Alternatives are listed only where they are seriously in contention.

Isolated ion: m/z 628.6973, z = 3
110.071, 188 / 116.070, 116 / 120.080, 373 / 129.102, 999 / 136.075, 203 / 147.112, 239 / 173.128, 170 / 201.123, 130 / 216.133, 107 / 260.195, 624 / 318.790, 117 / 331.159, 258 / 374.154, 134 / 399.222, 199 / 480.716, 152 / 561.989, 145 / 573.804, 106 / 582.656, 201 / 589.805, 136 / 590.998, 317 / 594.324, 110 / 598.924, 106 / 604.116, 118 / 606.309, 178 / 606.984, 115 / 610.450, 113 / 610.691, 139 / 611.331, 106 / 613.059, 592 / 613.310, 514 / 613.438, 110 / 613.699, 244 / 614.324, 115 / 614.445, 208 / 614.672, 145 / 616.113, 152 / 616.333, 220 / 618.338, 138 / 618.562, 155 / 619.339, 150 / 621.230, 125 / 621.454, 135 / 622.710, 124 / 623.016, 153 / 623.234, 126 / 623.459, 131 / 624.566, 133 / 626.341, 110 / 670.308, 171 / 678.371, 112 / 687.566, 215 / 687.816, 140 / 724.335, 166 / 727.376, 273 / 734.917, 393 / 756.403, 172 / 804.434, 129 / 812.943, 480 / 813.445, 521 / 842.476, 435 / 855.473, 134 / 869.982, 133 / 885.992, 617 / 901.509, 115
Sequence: ISSKLQLMKKHQSDLK, 99%
Modified residues: none
Molecular formula: C82H146N24O24S
Error: +2.0 ppm
Organism: Homo sapiens
Measured neutral mass: 1883.070 Da
Annotation:
| m/z | ion |
|---|---|
| 147.112 | y_1 |
| 260.195 | y_2 |
| 727.376 | y_6 |
| 855.473 | y_7 |
| 678.371 | y_11^2+ |
| 734.917 | y_12^2+ |
| 842.476 | y_14^2+ |
| 561.989 | y_14^3+ |
| 885.992 | y_15^2+ |
| 590.998 | y_15^3+ |
| 201.123 | b_2 |
| 901.509 | b_8 |
| 812.943 | b_14^2+ |
| 129.102 | y_1-18 |
| 399.222 | b_4-17 |
| 804.434 | b_14-17^2+ |
| 173.128 | a_2 |
| 623.016 | p-17^3+ |
| 110.071 | immonium H |
| 813.445 | b_14^2+ isotope |

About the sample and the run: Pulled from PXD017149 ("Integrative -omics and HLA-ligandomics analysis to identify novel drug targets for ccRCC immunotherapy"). Sampled organism(s): Homo sapiens. Sample conditions: material: tumor tissue; clinical group: clear cell renal cell carcinoma; extract: HLA class II peptides (Tü39 and L243 immunoprecipitation). Sample preparation did not include digestion with a protease. The mass spectrometer used was LTQ Orbitrap, with HCD as the fragmentation method.